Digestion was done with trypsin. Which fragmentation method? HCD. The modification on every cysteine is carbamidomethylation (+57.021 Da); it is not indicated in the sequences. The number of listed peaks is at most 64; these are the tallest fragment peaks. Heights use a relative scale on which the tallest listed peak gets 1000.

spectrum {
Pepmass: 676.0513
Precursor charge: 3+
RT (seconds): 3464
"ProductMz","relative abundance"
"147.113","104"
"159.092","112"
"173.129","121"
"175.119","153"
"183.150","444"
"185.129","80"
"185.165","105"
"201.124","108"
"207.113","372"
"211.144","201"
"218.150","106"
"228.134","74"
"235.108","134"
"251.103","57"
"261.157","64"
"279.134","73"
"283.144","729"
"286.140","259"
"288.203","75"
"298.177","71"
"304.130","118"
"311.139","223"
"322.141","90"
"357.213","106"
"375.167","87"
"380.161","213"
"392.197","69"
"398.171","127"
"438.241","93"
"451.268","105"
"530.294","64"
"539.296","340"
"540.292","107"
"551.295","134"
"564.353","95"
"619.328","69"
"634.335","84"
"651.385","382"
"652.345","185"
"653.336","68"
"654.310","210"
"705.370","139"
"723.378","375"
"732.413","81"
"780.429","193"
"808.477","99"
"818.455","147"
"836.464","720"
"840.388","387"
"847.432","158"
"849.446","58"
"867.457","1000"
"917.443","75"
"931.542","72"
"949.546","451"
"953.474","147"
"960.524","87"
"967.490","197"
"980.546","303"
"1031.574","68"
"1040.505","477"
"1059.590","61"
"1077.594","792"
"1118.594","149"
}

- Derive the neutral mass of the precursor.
  Neutral mass: 2025.132 Da; formula: (m/z − 1.00728) × 3.

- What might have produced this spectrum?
  IATAGHTALIPLSESLYIR (prob. 99%)

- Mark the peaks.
  y1 at 175.119, y2 at 288.203, y3 at 451.268, y4 at 564.353, y5 at 651.385, y6 at 780.429, y7 at 867.457, y8 at 980.546, y9 at 1077.594, y9(2+) at 539.296, b2 at 185.129, b4 at 357.213, b6 at 551.295, b7 at 652.345, b8 at 723.378, b9 at 836.464, b10 at 949.546, y7-18 at 849.446, y9-18 at 1059.590, y9-18(2+) at 530.294, b7-18 at 634.335, b8-18 at 705.370, b9-18 at 818.455, b10-18 at 931.542, LS-28 internal at 173.129, IP-28 internal at 183.150, LS internal at 201.124, IP internal at 211.144, PLS internal at 298.177
Probable co-eluting peptide: FYSLWDTGYAK/2 at m/z 675.82, with y1 at 147.113, y2 at 218.150, b2 at 311.139, b3 at 398.171, y6 at 654.310, y7 at 840.388, y8 at 953.474, y9 at 1040.505